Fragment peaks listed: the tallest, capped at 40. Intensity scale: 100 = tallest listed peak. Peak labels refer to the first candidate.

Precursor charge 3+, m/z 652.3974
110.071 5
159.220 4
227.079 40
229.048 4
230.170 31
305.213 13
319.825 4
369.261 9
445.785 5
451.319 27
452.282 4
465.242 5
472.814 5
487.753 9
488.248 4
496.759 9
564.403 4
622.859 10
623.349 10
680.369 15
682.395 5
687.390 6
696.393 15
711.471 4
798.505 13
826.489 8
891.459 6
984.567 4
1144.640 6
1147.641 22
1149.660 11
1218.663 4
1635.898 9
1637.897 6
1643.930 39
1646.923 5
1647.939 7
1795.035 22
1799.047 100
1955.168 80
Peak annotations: 451.319 = y1, 564.403 = y2, 711.471 = y3, 798.505 = y4, 984.567 = y6, 1218.663 = y8, 369.261 = b1²⁺, 622.859 = b6²⁺, 696.393 = b7²⁺, 687.390 = b7-H2O²⁺, 1955.168 = p, 305.213 = tag ion
Interpretation: (tmtpro)-K(tmtpro)YAGESFIK(tmtpro)
How sure: almost certain, 99%
Chemical formula: C73[13C]21H150N14[15N]6O23
Error: -0.3 ppm
Explained intensity: 32%
Bond coverage: 6 of 8
Residues whose order the peaks leave open: Y2-A3, G4-E5

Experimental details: Digestion: trypsin. Analysis was carried out on Orbitrap Exploris 480. The peak lists were processed by MaxQuant, which moves fragments of known charge to their 1+ m/z.